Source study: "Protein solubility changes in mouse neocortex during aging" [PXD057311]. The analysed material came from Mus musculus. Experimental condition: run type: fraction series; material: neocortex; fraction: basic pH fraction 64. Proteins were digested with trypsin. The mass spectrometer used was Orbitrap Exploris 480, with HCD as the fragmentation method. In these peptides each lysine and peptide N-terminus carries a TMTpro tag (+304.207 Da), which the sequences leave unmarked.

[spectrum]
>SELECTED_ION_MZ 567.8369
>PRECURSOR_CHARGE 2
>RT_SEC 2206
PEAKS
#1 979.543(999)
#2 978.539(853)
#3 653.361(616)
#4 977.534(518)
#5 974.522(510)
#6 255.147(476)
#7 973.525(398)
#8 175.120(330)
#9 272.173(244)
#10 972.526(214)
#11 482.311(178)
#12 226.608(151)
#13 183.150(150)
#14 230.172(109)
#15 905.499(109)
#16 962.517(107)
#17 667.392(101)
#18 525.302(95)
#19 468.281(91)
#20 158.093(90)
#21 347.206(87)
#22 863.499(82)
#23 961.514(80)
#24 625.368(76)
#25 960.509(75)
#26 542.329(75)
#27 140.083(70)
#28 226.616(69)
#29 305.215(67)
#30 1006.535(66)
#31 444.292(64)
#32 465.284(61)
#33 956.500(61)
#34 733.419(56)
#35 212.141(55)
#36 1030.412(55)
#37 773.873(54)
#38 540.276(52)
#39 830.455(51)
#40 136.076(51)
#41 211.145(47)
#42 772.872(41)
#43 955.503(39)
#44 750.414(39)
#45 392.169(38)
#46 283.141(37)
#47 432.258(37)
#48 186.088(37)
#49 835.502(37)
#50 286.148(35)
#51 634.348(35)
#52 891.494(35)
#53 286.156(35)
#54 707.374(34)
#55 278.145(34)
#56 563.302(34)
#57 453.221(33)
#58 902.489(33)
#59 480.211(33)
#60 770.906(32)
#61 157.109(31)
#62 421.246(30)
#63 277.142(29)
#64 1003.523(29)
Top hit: YGQPIPR (0.99)
PTMs: only the fixed ones; Precursor error: +6.6 ppm; Intensity explained: 32%; Bonds covered: 6 of 6; From protein: Tryptophan 5-hydroxylase 2 (Tph2, Q8CGV2); Location: 201-207; Observed mass: 1133.659 Da
Labelled peaks: 136.076 (Imm-Y), 157.109 (y1-H2O), 158.093 (y1-NH3), 175.120 (y1), 255.147 (y2-NH3), 272.173 (y2), 283.141 (int. GQP), 305.215 (whole tag), 465.284 (y4-NH3), 468.281 (b1), 482.311 (y4), 525.302 (b2), 625.368 (a3), 653.361 (b3), 667.392 (y6), 750.414 (b4), 835.502 (a5), 863.499 (b5)